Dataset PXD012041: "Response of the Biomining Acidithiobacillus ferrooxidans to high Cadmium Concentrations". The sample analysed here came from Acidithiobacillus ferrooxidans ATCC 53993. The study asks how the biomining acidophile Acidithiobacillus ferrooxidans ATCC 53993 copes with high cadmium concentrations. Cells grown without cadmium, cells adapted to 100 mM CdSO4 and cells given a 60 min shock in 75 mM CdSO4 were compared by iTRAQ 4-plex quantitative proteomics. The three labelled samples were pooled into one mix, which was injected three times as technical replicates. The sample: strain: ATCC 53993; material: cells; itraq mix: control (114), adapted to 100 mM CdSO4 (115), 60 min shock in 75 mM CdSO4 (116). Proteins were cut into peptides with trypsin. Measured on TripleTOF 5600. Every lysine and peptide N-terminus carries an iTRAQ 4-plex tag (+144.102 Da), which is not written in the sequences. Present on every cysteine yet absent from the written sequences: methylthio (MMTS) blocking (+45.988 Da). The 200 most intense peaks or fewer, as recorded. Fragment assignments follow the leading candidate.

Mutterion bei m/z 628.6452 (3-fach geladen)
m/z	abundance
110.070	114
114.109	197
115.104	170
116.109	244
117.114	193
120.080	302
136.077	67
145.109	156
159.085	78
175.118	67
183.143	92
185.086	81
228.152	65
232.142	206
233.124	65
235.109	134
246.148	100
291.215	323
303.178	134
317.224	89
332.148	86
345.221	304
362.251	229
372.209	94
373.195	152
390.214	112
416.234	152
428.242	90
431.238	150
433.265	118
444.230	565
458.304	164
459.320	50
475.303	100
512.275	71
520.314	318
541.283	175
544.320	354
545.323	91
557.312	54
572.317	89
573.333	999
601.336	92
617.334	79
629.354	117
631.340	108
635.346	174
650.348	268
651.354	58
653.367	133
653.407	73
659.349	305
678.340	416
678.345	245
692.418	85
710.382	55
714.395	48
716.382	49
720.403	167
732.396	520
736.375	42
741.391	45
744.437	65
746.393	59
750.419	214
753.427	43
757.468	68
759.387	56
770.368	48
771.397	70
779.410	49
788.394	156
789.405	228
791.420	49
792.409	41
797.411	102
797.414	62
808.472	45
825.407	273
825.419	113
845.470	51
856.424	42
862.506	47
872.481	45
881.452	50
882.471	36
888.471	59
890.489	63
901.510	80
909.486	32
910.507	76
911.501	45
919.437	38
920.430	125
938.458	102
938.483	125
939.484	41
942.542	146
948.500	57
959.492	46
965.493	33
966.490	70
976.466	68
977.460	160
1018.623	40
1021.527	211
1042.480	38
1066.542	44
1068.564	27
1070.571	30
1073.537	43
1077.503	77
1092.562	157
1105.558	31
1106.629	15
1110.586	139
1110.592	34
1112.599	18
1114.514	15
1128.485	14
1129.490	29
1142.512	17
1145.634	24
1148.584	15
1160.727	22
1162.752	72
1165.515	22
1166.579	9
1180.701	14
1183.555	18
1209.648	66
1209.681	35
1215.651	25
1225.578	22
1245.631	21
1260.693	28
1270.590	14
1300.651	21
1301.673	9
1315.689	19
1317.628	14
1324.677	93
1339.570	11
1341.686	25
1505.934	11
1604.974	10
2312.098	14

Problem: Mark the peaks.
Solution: 175.12: y1, 303.18: y3, 431.24: y4, 544.32: y5, 659.35: y6, 788.39: y7, 919.44: y8, 976.47: y9, 1077.50: y10, 770.37: y14++, 232.14: b1, 345.22: b2, 458.30: b3, 573.33: b4, 720.40: b5, 965.49: b8, 1225.58: b10, 890.49: b7-H2O, 120.08: imm F, 145.11: whole tag, 114.11: reporter, 115.10: reporter, 116.11: reporter, 117.11: reporter, 545.32: y5 M+1

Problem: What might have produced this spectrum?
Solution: SILDFSTGMEDLQAGR
Estimated confidence: 0.99

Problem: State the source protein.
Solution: Poly(A) polymerase I (pcnB, A0A179BM51), residues 181 to 196.